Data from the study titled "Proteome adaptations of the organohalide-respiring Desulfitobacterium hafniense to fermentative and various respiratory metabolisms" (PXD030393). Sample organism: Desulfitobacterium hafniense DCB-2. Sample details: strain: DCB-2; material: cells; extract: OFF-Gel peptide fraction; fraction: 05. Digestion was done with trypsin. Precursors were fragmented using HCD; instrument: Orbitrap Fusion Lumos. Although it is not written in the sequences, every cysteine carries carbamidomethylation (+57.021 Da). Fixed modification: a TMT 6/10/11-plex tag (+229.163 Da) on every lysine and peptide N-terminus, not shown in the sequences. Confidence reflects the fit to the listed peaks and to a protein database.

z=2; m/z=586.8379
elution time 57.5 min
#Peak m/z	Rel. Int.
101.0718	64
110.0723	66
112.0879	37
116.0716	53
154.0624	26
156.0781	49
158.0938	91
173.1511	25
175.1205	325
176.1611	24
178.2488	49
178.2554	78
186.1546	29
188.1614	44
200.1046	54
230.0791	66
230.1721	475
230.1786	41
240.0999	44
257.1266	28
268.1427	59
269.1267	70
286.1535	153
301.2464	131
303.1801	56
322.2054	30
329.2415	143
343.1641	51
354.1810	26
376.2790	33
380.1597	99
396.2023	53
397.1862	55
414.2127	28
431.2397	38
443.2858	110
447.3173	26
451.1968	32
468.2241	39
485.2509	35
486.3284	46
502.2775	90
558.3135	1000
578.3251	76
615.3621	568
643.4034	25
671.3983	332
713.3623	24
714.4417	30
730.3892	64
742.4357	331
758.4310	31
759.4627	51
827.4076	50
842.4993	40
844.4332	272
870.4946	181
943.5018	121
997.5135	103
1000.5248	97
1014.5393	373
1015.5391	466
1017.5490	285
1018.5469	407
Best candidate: VNDIAQQR
Confidence: confident, 99%
Modifications: only the fixed ones
Calculated mass: 1171.6512 Da
Precursor mass error: +8.5 ppm
Organism: Desulfitobacterium hafniense
Precursor neutral mass: 1171.661 Da
Peak annotations:
- imm(Q), 101.0718
- imm(R-NH3), 112.0879
- y1-NH3, 158.0938
- y1, 175.1205
- internal AQ, 200.1046
- internal ND, 230.0791
- cleaved tag, 230.1721
- internal QQ, 257.1266
- y2-NH3, 286.1535
- a1, 301.2464
- y2, 303.1801
- b1, 329.2415
- internal NDI, 343.1641
- y3-NH3, 414.2127
- y3, 431.2397
- b2, 443.2858
- y4-NH3, 485.2509
- y4, 502.2775
- b3, 558.3135
- precursor-NH3++, 578.3251
- y5, 615.3621
- a4, 643.4034
- b4, 671.3983
- y6-NH3, 713.3623
- a5, 714.4417
- y6, 730.3892
- b5, 742.4357
- y7-NH3, 827.4076
- a6, 842.4993
- y7, 844.4332
- b6, 870.4946